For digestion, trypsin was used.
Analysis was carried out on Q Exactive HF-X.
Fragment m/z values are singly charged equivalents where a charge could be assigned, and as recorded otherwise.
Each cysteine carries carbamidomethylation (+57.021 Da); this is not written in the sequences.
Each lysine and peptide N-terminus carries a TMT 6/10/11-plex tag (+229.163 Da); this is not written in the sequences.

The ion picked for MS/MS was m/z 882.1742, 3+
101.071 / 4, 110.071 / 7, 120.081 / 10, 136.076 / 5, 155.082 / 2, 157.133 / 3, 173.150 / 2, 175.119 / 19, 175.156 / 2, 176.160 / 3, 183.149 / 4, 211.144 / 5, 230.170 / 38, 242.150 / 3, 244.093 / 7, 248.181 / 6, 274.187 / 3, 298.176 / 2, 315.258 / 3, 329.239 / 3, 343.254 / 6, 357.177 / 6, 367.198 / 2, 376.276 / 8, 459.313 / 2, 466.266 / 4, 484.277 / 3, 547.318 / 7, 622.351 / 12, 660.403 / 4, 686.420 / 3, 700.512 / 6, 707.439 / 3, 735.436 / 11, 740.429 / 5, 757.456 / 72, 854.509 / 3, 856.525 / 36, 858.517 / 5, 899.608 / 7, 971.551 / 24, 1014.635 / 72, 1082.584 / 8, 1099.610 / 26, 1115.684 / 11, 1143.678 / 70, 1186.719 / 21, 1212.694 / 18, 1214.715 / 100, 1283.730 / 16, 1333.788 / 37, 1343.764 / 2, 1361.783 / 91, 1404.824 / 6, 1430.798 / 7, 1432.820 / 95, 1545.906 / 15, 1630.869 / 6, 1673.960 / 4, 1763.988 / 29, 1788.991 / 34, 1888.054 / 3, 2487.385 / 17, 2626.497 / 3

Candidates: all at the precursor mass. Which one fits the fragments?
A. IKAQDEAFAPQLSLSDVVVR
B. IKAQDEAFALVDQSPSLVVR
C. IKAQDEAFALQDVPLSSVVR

C fits best. Matches (b and y ions) = 14 for A, 18 for B and 24 for C.

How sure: 0.99
Annotated peaks:
mz,ion
1214.715,b7
1432.820,b9
1361.783,b8
757.456,y7
1014.635,b5
1143.678,b6
230.170,whole tag
1333.788,a8
856.525,y8
1788.991,b12
1099.610,y10
971.551,y9
1186.719,a7
175.119,y1
1212.694,y11
1283.730,y12
1545.906,b10
1115.684,a6
120.081,immonium F
1082.584,y10-NH3
899.608,b4
244.093,QD internal
1430.798,y13
547.318,y5
357.177,LQD internal
343.254,b1
1404.824,a9
1630.869,y15
700.512,b2
211.144,PL internal
740.429,y7-NH3
660.403,y6
183.149,PL-CO internal
101.071,immonium Q
1673.960,b11
1888.054,b13
315.258,a1
242.150,LQ internal
484.277,PLSSV internal
274.187,y2
298.176,PLS internal
1343.764,b8-H2O